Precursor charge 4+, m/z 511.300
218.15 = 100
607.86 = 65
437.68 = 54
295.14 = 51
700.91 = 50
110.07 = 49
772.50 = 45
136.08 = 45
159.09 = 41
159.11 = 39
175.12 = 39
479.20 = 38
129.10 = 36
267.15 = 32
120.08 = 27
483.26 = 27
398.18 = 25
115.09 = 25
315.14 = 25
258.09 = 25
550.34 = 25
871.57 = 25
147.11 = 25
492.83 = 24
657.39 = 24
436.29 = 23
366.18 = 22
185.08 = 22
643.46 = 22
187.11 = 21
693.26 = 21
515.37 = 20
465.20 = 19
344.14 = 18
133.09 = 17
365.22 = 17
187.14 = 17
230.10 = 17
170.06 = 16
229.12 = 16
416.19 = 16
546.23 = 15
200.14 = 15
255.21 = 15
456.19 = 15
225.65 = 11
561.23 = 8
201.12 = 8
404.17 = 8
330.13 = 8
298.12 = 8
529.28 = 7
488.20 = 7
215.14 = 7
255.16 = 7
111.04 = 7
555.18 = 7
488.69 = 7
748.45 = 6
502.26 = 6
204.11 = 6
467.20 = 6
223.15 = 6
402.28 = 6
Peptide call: WQTLLSVDDLVEKLVKR [good]
Theoretical neutral mass: 2041.1572 Da
Taxon: Homo sapiens
Observed mass: 2041.171 Da
Matched peaks:
159.09 → imm W
175.12 → y1
298.12 → b2-NH3
315.14 → b2
330.13 → VDD internal
344.14 → DDL internal
398.18 → b3-H2O
402.28 → y3
416.19 → b3
436.29 → y7 2+
492.83 → y8 2+
515.37 → y4
529.28 → b4
550.34 → y9 2+
607.86 → y10 2+
643.46 → y5
657.39 → y11 2+
700.91 → y12 2+
748.45 → y13-H2O 2+
772.50 → y6
871.57 → y7

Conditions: This one is from Homo sapiens. Experimental condition: material: urine; clinical group: healthy; extract: protein fraction (ultrafiltration retentate, digested); fraction: fraction 7-9; method: LC-MS/MS, Q Exactive. Tandem mass spectra were obtained by HCD.